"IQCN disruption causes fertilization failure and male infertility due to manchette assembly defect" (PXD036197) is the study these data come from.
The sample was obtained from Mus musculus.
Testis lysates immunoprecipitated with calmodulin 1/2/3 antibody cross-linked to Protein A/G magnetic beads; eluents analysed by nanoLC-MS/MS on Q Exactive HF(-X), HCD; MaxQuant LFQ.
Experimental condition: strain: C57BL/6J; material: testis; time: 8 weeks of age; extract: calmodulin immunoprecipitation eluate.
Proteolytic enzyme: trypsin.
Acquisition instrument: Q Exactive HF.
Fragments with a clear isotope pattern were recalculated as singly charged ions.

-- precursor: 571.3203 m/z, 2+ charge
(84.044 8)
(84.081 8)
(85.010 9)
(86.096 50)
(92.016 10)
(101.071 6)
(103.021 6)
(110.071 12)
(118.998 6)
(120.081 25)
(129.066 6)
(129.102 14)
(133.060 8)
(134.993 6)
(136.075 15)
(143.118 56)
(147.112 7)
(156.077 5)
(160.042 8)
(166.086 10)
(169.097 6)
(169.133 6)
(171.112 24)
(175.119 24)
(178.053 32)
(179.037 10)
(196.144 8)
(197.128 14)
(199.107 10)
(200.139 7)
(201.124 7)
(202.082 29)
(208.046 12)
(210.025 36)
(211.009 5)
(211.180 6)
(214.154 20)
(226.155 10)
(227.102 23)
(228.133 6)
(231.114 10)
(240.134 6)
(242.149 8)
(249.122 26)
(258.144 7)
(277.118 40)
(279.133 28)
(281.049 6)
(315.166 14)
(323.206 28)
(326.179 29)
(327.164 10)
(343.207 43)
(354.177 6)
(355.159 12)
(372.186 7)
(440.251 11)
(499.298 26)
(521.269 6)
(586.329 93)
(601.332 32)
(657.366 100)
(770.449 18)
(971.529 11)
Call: GISNLASGVPAR, probability 99%
Theoretical neutral mass: 1140.6251 Da | Matched intensity: 52% | Bonds covered: 8 of 11 | Organism: Mus musculus | Neutral mass: 1140.626 Da | Peptide ends: one end was not made by the enzyme
Marked peaks:
(84.044 8) ?
(84.081 8) ?
(85.010 9) ?
(86.096 50) immonium L/I
(92.016 10) ?
(101.071 6) ?
(103.021 6) ?
(110.071 12) ?
(118.998 6) ?
(120.081 25) ?
(129.066 6) ?
(129.102 14) ?
(133.060 8) ?
(134.993 6) ?
(136.075 15) ?
(143.118 56) a2
(147.112 7) ?
(156.077 5) ?
(160.042 8) ?
(166.086 10) ?
(169.097 6) internal PA
(169.133 6) internal VP-28
(171.112 24) b2
(175.119 24) y1
(178.053 32) ?
(179.037 10) ?
(196.144 8) ?
(197.128 14) internal VP
(199.107 10) ?
(200.139 7) internal NL-28
(201.124 7) internal IS
(202.082 29) internal SN
(208.046 12) ?
(210.025 36) ?
(211.009 5) ?
(211.180 6) ?
(214.154 20) ?
(226.155 10) ?
(227.102 23) ?
(228.133 6) internal NL
(231.114 10) ?
(240.134 6) b3-18
(242.149 8) ?
(249.122 26) ?
(258.144 7) b3
(277.118 40) ?
(279.133 28) ?
(281.049 6) ?
(315.166 14) internal ISN
(323.206 28) ?
(326.179 29) y3-17
(327.164 10) ?
(343.207 43) y3
(354.177 6) b4-18
(355.159 12) b4-17
(372.186 7) b4
(440.251 11) ?
(499.298 26) y5
(521.269 6) ?
(586.329 93) y6
(601.332 32) ?
(657.366 100) y7
(770.449 18) y8
(971.529 11) y10